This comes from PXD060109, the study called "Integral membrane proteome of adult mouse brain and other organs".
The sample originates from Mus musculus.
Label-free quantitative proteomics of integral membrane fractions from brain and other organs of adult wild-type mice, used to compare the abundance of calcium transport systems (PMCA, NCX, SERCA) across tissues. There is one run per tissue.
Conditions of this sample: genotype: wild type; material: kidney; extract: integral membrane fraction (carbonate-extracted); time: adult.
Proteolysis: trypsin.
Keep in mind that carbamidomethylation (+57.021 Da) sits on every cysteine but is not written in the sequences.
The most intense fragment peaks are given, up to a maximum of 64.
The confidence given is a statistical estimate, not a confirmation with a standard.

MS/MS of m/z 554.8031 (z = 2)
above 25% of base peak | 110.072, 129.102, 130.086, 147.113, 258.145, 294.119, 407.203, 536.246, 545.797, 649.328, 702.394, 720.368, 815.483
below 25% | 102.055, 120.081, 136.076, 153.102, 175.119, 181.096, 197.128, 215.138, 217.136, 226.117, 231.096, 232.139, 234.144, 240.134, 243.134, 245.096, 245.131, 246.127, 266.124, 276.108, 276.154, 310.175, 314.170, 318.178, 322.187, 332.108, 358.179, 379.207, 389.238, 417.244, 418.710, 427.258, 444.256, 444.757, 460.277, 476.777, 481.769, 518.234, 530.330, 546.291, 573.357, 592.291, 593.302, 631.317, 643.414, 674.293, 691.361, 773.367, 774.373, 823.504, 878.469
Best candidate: (fo)-QHIELALEK
Assignment confidence: high
Modified residues: formylation on the N-terminus
Theoretical neutral mass: 1107.5924 Da
Error: -0.7 ppm
Protein match: MICOS complex subunit Mic60 (Immt, Q8CAQ8)
Organism: Mus musculus
Measured neutral mass: 1107.592 Da
Residues the ladder does not order: none
Interpreted peaks: y1 (147.113); y2 (276.154); y3 (389.238); y4 (460.277); y5 (573.357); y6 (702.394); y7 (815.483); y8++ (476.777); b2 (294.119); b3 (407.203); b4 (536.246); b5 (649.328); b6 (720.368); y1-H2O (129.102); y1-NH3 (130.086); y2-H2O (258.145); b2-H2O (276.108); b4-H2O (518.234); b5-H2O (631.317); a2 (266.124); a3 (379.207); p-H2O++ (545.797); p-NH3++ (546.291); int IE-CO (215.138); int IE (243.134); int ELA (314.170); imm. E (102.055); imm. H (110.072)